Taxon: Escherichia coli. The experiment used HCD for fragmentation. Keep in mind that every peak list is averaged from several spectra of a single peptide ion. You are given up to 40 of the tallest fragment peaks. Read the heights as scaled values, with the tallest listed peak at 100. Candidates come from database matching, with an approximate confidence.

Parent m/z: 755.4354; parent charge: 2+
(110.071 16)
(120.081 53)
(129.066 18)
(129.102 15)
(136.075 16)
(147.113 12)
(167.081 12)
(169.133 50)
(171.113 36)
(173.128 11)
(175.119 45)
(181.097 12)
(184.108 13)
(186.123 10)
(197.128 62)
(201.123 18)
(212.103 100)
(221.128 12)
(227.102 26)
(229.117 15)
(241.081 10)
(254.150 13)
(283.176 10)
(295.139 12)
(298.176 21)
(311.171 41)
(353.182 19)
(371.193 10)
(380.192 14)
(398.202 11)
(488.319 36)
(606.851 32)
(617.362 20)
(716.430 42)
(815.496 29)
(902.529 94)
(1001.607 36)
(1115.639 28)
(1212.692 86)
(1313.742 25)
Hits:
#1 VPTPNVSVVD[Methyl]LTVR (prob. 99%)
Modified residues: methylation on D10
Molecular formula: C67H116N18O21
Backbone bonds with an ion: 10 of 13
Protein's organism: Escherichia coli
Fragment assignments:
169.133 → a2
173.128 → internal-TV-28
175.119 → y1
184.108 → internal-PN-28
197.128 → b2
201.123 → internal-TV
212.103 → internal-PN
229.117 → internal-VD[Methyl]
298.176 → b3
311.171 → internal-PNV
398.202 → internal-PNVS
488.319 → y4
606.851 → y11^2
617.362 → y5
716.430 → y6
815.496 → y7
902.529 → y8
1001.607 → y9
1115.639 → y10
1212.692 → y11
1313.742 → y12